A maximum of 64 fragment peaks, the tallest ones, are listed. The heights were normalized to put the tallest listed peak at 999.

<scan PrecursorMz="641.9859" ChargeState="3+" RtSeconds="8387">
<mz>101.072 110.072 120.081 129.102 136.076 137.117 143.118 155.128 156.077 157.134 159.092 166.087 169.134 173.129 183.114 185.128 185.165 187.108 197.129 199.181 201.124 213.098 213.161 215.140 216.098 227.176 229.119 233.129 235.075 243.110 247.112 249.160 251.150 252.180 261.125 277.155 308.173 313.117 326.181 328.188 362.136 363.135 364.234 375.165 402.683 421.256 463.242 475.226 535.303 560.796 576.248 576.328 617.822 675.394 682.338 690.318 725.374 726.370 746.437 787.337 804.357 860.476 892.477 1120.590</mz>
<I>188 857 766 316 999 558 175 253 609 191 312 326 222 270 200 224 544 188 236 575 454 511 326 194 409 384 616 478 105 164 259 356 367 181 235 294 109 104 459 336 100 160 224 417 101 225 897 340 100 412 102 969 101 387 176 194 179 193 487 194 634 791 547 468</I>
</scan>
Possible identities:
  LDVM(ox)SQNPYNAVIHLGH (prob. 99%)
Monoisotopic mass: 1922.9309 Da
Precursor mass error: +2.6 ppm
From protein: WD repeat-containing protein 46 (WDR46, O15213)
Measured neutral mass: 1922.936 Da
Order taken from the database: L1-D2, S5-Q6, P8-Y9
Matched peaks: 156.077 = y1; 213.098 = y2; 326.181 = y3; 463.242 = y4; 576.328 = y5; 675.394 = y6; 746.437 = y7; 860.476 = y8; 1120.590 = y10; 560.796 = y10^2+; 617.822 = y11^2+; 725.374 = y13^2+; 229.119 = b2; 328.188 = b3; 475.226 = b4; 690.318 = b6; 804.357 = b7; 308.173 = y3-H2O; 787.337 = b7-NH3; 201.124 = a2; 185.165 = internal VI-CO; 213.161 = internal VI; 216.098 = internal SQ; 233.129 = internal PY-CO; 235.075 = internal M(ox)S; 243.110 = internal QN; 247.112 = internal VM(ox); 251.150 = internal IH; 261.125 = internal PY; 362.136 = internal DVM(ox); 363.135 = internal M(ox)SQ; 364.234 = internal IHL; 375.165 = internal NPY; 421.256 = internal AVIH; 101.072 = imm Q; 110.072 = imm H; 136.076 = imm Y

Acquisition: The sample was prepared from Homo sapiens. Experimental condition: material: formalin-fixed paraffin-embedded tumor tissue; clinical group: diffuse large B-cell lymphoma; mixed: patient tumor and super-SILAC cell line standard; extract: tryptic peptides, strong anion exchange fractionation. MS/MS fragmentation: HCD.